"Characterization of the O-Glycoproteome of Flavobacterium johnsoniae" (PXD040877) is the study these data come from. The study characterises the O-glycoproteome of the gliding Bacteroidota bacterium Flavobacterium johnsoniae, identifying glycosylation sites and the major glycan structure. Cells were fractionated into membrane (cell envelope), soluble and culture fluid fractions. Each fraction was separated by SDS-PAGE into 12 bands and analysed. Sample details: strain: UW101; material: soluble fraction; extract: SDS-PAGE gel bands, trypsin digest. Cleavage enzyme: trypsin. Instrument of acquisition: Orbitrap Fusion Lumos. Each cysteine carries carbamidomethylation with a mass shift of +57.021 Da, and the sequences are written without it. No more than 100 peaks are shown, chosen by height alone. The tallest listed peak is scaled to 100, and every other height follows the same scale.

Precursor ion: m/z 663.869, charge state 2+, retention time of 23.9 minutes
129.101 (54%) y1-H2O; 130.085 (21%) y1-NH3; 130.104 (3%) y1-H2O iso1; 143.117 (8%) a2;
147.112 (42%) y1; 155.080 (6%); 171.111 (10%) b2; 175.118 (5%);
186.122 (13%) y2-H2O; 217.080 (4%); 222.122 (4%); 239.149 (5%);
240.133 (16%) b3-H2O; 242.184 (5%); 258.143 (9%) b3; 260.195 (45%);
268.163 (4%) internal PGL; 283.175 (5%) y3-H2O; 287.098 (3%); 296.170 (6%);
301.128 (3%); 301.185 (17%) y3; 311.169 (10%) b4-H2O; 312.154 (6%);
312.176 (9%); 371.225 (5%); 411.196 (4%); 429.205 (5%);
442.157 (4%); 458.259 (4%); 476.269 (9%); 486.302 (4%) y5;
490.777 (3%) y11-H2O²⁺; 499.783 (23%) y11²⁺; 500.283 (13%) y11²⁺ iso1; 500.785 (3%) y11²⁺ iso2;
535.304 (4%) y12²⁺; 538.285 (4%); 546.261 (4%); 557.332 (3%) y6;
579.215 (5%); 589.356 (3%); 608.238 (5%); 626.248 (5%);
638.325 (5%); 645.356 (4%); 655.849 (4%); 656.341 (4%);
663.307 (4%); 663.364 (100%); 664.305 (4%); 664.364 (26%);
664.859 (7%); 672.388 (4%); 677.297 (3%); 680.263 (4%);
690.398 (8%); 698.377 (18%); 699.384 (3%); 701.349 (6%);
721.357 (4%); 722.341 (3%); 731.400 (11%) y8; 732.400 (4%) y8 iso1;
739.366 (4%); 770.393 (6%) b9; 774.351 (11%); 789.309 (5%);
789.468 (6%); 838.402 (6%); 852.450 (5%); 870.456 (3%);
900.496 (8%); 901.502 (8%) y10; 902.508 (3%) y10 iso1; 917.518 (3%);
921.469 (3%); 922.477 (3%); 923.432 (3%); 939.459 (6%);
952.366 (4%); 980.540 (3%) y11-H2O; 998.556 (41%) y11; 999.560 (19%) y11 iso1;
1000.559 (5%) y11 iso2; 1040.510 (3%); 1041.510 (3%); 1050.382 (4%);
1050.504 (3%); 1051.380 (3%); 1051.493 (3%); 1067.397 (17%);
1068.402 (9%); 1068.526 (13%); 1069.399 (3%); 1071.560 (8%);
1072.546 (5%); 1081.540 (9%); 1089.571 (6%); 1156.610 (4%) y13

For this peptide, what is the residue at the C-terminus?
Lysine (K).

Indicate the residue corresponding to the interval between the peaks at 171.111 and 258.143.
Observed difference: 87.032. Matching residue: serine (S). Residue mass: 87.032.

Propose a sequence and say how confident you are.
VASAPGLSSAGKPGK (confident)

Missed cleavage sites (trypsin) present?
There are none.

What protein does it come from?
GldM (gldM, A5FIT0), residues 357 to 371.

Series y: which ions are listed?
y1, y3, y5, y6, y8, y10, y11, y12 and y13.

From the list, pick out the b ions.
b2, b3 and b9.